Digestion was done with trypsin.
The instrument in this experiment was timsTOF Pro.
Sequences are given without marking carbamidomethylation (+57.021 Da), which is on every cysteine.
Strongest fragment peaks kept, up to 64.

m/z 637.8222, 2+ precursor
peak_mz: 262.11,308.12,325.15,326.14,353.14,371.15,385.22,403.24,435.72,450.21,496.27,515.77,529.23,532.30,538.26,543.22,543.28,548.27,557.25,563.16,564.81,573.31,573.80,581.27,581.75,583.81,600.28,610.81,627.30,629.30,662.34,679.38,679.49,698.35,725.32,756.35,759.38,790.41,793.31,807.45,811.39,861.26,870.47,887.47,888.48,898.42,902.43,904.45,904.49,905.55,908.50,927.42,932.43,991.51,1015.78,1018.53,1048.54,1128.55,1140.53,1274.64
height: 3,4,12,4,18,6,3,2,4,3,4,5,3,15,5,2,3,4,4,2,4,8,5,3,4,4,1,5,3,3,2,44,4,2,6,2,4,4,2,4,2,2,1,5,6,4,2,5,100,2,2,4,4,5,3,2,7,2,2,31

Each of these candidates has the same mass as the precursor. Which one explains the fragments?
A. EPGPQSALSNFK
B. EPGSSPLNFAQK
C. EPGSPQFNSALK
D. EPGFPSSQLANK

C; EPGSPQFNSALK.

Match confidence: 0.99
Annotation:
- 353.14: b4-H2O
- 371.15: b4
- 496.27: y9++
- 515.77: y10-H2O++
- 532.30: y5
- 573.31: y11++
- 662.34: y6-NH3
- 679.38: y6
- 725.32: b7-H2O
- 790.41: y7-NH3
- 807.45: y7
- 887.47: y8-NH3
- 904.49: y8
- 991.51: y9
- 1048.54: y10
- 1128.55: b11
- 1274.64: precursor